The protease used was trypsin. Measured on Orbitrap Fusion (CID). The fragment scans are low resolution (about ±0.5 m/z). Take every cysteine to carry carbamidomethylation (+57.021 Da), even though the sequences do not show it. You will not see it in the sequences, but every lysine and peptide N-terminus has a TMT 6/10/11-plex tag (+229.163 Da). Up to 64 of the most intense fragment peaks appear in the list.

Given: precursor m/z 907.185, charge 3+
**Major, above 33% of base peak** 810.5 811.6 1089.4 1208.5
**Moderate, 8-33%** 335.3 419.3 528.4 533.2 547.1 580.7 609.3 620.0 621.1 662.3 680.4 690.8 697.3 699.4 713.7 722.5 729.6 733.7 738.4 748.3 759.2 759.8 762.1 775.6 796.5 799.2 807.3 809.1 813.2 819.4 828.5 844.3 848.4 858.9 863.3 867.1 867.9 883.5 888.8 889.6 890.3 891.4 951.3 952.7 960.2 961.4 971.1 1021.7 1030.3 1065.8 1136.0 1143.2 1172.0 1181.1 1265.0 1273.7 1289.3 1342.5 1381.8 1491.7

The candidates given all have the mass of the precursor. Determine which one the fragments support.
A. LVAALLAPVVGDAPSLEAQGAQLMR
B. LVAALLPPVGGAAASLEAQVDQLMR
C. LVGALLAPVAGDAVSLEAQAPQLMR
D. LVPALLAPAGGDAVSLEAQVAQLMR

Answer: B

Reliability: 99%
Ions assigned: 419.3 = y(3), 662.3 = y(5), 680.4 = b(13) 2+, 697.3 = b(5), 759.8 = b(15) 2+, 809.1 = y(16) 2+, 810.5 = b(6), 858.9 = y(17) 2+, 971.1 = b(19)-H2O 2+, 1089.4 = y(9)